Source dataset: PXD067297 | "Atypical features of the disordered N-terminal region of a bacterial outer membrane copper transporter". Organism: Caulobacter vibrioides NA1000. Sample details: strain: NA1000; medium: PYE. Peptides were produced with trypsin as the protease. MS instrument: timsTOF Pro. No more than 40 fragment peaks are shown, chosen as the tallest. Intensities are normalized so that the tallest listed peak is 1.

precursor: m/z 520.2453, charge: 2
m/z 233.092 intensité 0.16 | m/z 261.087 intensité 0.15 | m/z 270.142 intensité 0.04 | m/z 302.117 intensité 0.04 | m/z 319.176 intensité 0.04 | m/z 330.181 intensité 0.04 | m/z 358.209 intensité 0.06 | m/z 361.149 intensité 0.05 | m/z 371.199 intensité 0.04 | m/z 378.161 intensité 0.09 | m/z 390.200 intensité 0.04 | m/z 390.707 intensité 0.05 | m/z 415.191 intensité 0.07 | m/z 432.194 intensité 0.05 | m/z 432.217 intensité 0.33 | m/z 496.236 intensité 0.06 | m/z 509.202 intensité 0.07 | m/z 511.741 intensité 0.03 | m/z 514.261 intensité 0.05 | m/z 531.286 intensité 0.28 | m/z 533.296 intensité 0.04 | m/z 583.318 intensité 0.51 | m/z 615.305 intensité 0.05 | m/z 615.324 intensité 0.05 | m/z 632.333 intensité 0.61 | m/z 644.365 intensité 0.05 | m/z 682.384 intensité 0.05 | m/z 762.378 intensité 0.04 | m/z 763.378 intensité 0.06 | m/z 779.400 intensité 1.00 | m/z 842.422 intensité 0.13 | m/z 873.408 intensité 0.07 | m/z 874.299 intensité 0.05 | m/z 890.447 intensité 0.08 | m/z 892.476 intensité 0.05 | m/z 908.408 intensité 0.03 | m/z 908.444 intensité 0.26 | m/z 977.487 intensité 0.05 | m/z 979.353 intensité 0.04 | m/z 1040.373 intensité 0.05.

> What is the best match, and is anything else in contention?
1. MEFTVNNGK (confident)

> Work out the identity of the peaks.
mz,ion
233.092,a2
261.087,b2
378.161,int. EFT
390.200,y7 2+
415.191,y4-NH3
432.217,y4
509.202,b4
514.261,y5-NH3
531.286,y5
615.305,y6-NH3
632.333,y6
762.378,y7-NH3
779.400,y7
908.444,y8

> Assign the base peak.
Ion: y7. m/z: 779.400. Corresponds to the last 7 residues (FTVNNGK), charge 1+.